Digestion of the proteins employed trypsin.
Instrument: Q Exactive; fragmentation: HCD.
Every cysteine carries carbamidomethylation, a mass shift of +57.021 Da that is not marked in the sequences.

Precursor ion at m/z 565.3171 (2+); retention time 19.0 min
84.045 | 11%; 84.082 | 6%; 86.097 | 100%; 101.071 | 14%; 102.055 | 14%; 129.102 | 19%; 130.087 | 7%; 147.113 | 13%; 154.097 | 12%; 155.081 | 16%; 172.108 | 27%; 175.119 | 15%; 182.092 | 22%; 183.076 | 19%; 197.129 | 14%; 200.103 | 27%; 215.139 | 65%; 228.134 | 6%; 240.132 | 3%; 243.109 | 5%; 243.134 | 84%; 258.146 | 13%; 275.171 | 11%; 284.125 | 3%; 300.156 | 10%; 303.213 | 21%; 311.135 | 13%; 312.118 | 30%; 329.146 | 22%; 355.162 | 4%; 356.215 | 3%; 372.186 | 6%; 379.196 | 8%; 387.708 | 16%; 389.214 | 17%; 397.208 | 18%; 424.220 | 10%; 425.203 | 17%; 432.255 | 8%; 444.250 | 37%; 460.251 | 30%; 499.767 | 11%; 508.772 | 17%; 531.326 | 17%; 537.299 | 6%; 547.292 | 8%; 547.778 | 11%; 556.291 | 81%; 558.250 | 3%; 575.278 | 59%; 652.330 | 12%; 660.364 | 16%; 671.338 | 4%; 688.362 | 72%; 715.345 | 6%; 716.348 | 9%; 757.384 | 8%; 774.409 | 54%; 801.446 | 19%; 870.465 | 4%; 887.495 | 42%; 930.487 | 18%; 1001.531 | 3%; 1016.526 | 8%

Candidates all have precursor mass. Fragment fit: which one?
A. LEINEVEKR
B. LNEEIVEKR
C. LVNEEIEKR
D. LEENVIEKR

Candidate A. Totals of matched b and y ions: 13 for A, 7 for B, 5 for C and 8 for D.

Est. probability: 0.99
Assignments: imm L/I (86.097) | b2 (243.134) | a2 (215.139) | y6 (774.409) | y7 (887.495) | y7 2+ (444.250) | y2 (303.213) | y8 2+ (508.772) | y4 (531.326) | y5 (660.364) | y6 2+ (387.708) | y1 (175.119) | imm E (102.055) | EK internal (258.146) | y8-H2O 2+ (499.767) | imm E-H2O (84.045) | y8 (1016.526) | y6-NH3 (757.384) | y6-NH3 2+ (379.196) | y3 (432.255) | imm K-NH3 (84.082) | IN internal (228.134) | y7-NH3 (870.465) | EK-H2O internal (240.132) | b3 (356.215)
Probable second peptide in the scan: QAEILDANQK (2+), giving y1 (147.113) | b2 (200.103) | y2 (275.171) | b3 (329.146) | y3 (389.214) | y4 (460.251) | y5 (575.278) | y6 (688.362) | y7 (801.446) | y8 (930.487)